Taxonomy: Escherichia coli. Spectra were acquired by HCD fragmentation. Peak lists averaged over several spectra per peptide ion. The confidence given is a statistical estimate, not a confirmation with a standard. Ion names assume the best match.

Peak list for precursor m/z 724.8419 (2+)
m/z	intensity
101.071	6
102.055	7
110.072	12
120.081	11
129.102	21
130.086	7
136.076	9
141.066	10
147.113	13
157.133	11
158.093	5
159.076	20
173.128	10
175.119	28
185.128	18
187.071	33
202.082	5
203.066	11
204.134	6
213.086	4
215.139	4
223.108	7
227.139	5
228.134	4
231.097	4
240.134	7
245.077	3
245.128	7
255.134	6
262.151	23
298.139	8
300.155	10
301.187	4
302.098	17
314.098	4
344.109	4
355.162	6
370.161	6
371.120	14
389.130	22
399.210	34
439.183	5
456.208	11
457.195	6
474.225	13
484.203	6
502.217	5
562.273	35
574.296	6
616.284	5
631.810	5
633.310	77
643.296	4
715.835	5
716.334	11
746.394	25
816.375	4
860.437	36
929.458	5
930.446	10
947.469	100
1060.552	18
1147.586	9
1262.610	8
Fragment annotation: 175.12 is y1 +R, 262.15 is y2 +S, 399.21 is y3 +H, 562.27 is y4 +Y, 633.31 is y5 +A, 746.39 is y6 +I, 860.44 is y7 +N, 947.47 is y8 +S, 1060.55 is y9 +L, 1147.59 is y10 +S, 574.30 is y10^2+, 1262.61 is y11 +D, 631.81 is y11^2+, 187.07 is b2 +GE, 302.10 is b3 +D, 389.13 is b4 +S, 502.22 is b5 +L, 816.38 is b8 +SNI, 158.09 is y1-NH3, 245.13 is y2-NH3, 616.28 is y5-NH3, 929.46 is y8-H2O, 930.45 is y8-NH3, 371.12 is b4-H2O, 484.20 is b5-H2O, 159.08 is a2, 474.23 is a5, 715.84 is parent-H2O^2+, 716.33 is parent-NH3^2+, 157.13 is int. IA-CO, 185.13 is int. IA, 202.08 is int. SN, 203.07 is int. DS, 228.13 is int. NI, 245.08 is int. ED, 102.06 is imm(E), 110.07 is imm(H), 136.08 is imm(Y)
Candidate sequences:
- GEDSLSNIAYHSR [0.99]
Elemental formula: C60H93N19O23
Calculated monoisotopic mass: 1447.6692 Da
Stretches of unproven order: G1-E2